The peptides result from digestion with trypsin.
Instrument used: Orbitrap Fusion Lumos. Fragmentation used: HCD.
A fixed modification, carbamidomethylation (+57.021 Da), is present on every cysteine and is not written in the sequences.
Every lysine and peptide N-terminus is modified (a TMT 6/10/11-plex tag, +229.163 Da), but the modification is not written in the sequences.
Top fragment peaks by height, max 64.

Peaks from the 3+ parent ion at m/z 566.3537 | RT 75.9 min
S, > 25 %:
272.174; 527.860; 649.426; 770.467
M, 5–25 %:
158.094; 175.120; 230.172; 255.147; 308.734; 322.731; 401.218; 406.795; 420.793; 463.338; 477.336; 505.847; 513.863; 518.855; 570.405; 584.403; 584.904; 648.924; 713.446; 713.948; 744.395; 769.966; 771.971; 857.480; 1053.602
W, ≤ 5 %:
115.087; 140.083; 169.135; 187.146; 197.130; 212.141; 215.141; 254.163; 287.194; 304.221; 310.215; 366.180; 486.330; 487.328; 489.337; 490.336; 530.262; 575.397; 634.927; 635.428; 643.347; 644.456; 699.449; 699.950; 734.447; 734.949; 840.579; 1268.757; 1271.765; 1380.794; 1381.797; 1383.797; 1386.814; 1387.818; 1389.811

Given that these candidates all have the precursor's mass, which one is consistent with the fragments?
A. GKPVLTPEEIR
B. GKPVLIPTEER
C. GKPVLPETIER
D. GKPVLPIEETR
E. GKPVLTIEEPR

GKPVLTIEEPR, choice E. Matched b and y ion counts: 12 for A, 10 for B, 10 for C, 10 for D and 18 for E.

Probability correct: 0.99
Interpreted peaks:
175.12,y1
272.17,y2
401.22,y3
530.26,y4
643.35,y5
744.40,y6
857.48,y7
1053.60,y9
287.19,b1
644.46,b2
322.73,b2 2+
840.58,b4
420.79,b4 2+
477.34,b5 2+
527.86,b6 2+
584.40,b7 2+
648.92,b8 2+
713.45,b9 2+
158.09,y1-NH3
254.16,y2-H2O
255.15,y2-NH3
518.86,b6-H2O 2+
575.40,b7-H2O 2+
169.14,internal-PV-CO
187.15,internal-LT-CO
197.13,internal-PV
215.14,internal-LT
310.22,internal-PVL
230.17,whole tag
584.90,b7 2+ M+1
649.43,b8 2+ M+1
713.95,b9 2+ M+1